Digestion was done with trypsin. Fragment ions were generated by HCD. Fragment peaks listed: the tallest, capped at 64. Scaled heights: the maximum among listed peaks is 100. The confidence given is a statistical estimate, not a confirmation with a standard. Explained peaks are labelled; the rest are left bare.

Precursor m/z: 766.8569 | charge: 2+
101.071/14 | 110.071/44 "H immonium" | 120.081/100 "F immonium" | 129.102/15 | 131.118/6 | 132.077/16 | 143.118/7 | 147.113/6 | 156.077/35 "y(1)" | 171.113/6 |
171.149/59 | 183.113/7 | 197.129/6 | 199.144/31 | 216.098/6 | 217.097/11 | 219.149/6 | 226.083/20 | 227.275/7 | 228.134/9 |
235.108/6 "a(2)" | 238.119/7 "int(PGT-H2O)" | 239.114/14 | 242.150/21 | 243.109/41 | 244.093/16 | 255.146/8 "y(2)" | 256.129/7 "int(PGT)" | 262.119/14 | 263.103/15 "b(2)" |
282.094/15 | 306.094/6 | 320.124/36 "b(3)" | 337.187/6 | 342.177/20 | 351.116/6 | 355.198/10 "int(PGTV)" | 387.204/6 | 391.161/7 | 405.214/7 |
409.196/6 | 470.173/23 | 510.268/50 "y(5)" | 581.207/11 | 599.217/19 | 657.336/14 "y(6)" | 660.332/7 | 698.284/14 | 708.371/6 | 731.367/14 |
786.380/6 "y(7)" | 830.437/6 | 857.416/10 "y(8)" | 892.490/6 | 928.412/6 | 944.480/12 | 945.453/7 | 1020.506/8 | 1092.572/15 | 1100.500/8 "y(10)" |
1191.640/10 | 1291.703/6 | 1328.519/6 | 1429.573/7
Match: FDGLNEAEFPGTVH
Assignment confidence: near certain, 99%
Competing matches: none close
Molecular formula: C69H97N17O23
Calculated mass: 1531.6943 Da
Share of listed intensity explained: 37%
Precursor neutral mass: 1531.699 Da
Peptide ends: one end was not made by the enzyme
Residues the ladder does not order: F1-D2, N5-E6, P10-T12